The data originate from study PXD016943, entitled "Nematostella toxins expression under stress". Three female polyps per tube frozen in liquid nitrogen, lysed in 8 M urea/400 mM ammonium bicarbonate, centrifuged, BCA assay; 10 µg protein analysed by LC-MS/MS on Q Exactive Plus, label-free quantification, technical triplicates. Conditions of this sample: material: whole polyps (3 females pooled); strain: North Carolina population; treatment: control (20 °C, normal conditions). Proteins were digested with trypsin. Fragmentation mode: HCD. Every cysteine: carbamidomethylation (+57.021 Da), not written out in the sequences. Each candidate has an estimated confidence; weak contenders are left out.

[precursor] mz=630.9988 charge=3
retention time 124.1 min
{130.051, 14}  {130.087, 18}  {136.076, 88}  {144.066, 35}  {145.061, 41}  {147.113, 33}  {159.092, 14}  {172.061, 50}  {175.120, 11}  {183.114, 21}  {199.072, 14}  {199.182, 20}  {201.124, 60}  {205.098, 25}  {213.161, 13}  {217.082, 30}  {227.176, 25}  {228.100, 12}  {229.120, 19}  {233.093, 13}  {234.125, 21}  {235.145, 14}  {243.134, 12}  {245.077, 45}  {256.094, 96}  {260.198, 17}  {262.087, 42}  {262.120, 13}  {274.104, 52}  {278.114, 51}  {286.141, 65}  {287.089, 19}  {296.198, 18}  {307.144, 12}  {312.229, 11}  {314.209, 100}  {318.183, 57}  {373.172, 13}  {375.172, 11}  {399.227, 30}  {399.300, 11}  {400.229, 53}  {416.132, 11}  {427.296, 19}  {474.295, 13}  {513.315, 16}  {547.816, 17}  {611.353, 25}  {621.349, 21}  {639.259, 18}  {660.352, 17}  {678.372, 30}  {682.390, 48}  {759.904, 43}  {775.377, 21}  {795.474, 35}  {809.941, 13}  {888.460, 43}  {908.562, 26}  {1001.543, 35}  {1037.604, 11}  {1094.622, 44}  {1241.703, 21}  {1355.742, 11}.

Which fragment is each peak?
147.113: y1, 260.198: y2, 474.295: y4, 611.353: y5, 682.390: y6, 795.474: y7, 908.562: y8, 1037.604: y9, 1094.622: y10, 547.816: y10(2+), 1241.703: y11, 621.349: y11(2+), 1355.742: y12, 678.372: y12(2+), 759.904: y13(2+), 145.061: b2, 274.104: b3, 373.172: b4, 130.087: y1-NH3, 256.094: b3-H2O, 136.076: imm. Y

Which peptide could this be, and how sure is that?
GSEVYNFGELLAHDVLK
Confidence: firm, 99%

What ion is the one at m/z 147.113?
That peak, m/z 147.113, is y1: the last residue (K), charge 1+.

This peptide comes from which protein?
26S proteasome non-ATPase regulatory subunit 13 (NEMVEDRAFT_v1g79078, A7RF73), residues 207 to 223.

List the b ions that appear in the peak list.
b2, b3 and b4.